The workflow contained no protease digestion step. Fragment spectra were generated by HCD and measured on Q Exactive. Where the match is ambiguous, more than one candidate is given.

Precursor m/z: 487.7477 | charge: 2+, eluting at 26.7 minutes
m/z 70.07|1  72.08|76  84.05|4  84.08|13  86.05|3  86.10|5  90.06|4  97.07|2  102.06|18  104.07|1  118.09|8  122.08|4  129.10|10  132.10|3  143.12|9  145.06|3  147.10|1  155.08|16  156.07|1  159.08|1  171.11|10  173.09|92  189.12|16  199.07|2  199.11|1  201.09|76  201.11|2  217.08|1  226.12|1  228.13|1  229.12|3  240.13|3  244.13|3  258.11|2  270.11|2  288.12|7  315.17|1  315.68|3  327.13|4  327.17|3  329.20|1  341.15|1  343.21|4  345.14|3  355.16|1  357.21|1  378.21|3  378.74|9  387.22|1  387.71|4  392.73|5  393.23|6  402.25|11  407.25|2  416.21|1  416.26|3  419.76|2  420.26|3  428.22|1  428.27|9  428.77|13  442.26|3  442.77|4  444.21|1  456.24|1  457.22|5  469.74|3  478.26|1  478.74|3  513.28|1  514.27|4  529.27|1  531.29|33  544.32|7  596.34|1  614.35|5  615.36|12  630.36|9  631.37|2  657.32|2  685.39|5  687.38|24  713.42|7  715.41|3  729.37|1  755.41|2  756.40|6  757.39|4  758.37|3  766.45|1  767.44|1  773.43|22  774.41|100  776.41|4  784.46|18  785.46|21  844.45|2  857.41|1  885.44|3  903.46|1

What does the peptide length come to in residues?
It contains 9 residues.

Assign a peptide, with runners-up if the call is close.
AESGVERQV
Estimated probability: 0.99

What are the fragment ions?
y1 118.09
y3 402.25
y4 531.29
y5 630.36
y5++ 315.68
y6 687.38
y7 774.41
y7++ 387.71
y8 903.46
b2 201.09
b3 288.12
b4 345.14
b5 444.21
b8 857.41
y2-H2O 228.13
y2-NH3 229.12
y4-H2O 513.28
y4-NH3 514.27
y7-H2O 756.40
y7-NH3 757.39
y8-H2O 885.44
b3-H2O 270.11
b4-H2O 327.13
a2 173.09
a5 416.21
precursor-H2O++ 478.74
internal SG 145.06
internal ES-H2O 199.07
internal ES 217.08
internal SGV-H2O 226.12
internal SGV 244.13
imm V 72.08
imm E-H2O 84.05
imm E 102.06

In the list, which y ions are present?
y1, y3, y4, y5, y6, y7 and y8.

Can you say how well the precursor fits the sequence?
The calculated m/z comes out at 487.7487, for an error of -2.1 ppm.

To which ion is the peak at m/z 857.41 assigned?
Ion: b8. m/z: 857.41. Corresponds to the first 8 residues (AESGVERQ), charge 1+.

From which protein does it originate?
Proteasome subunit beta type-6 (PSMB6, P28072), residues 214 to 222.